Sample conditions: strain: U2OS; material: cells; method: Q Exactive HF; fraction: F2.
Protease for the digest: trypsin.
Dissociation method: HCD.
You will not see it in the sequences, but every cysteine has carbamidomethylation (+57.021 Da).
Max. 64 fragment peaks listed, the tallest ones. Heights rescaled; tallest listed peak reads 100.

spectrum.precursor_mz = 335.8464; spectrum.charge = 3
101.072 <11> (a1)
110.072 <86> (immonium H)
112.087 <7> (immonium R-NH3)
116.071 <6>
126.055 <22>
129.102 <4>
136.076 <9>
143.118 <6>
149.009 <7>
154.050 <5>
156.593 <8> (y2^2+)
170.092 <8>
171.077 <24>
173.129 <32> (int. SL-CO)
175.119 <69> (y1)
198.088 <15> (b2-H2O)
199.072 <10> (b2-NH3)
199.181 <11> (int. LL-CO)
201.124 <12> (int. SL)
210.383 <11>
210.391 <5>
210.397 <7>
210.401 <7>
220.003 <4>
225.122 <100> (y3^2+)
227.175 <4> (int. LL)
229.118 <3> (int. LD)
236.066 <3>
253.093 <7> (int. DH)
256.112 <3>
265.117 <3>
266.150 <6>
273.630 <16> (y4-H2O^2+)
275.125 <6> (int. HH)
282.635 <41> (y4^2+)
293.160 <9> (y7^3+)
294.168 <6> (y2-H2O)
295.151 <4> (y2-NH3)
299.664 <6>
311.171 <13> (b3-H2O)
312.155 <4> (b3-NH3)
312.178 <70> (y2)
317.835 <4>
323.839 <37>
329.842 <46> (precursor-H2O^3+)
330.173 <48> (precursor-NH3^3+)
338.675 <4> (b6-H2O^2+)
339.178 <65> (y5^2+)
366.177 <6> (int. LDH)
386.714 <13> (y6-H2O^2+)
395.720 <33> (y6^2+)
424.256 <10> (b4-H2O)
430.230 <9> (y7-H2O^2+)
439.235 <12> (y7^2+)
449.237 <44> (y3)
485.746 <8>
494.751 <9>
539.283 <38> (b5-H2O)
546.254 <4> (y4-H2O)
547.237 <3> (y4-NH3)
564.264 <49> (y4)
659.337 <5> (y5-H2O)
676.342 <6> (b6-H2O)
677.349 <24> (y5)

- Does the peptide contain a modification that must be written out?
  No, none to report.

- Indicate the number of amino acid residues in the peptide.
  8 residues long.

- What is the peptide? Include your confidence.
  1. QSLLDHHR (99%)